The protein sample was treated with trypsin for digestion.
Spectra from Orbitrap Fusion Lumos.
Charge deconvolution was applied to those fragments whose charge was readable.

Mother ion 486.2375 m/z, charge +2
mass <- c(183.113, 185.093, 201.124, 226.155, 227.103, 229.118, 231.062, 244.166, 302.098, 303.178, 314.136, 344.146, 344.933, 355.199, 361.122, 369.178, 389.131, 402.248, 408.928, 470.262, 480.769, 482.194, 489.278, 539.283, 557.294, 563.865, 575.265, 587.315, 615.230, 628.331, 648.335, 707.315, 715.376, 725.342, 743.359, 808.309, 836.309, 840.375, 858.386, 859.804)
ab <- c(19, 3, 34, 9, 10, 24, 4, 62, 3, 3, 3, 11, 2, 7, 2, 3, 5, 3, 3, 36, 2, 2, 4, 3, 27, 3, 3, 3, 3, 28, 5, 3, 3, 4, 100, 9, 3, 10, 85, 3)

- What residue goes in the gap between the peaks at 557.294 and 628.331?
  The gap comes to 71.037. The residue that fits is alanine (A), residue mass 71.037.

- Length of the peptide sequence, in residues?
  Number of residues: 9.

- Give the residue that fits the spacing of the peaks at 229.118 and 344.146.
  That is a gap of 115.028, so it matches aspartate (D) (residue mass 115.027).

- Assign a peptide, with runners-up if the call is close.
  LDDASPEPK
Confidence in the match: almost certain
Also possible: none

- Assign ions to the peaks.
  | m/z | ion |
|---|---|
| 244.166 | y(2) |
| 470.262 | y(4) |
| 557.294 | y(5) |
| 628.331 | y(6) |
| 743.359 | y(7) |
| 858.386 | y(8) |
| 229.118 | b(2) |
| 344.146 | b(3) |
| 226.155 | y(2)-H2O |
| 355.199 | y(3)-H2O |
| 539.283 | y(5)-H2O |
| 725.342 | y(7)-H2O |
| 840.375 | y(8)-H2O |
| 201.124 | a(2) |
| 185.093 | int. SP |
| 227.103 | int. PE |
| 231.062 | int. DD |
| 302.098 | int. DDA |
| 314.136 | int. SPE |
| 389.131 | int. DDAS |

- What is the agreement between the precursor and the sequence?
  We calculate m/z 486.2376, so the error is -0.3 ppm.

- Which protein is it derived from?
  Methionine--tRNA ligase, cytoplasmic (MES1, P00958), residues 369 to 377.

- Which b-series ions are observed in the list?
  b2 and b3.

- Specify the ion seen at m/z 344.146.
  m/z 344.146 is labelled b(3), which refers to the first 3 residues (LDD), charge 1+.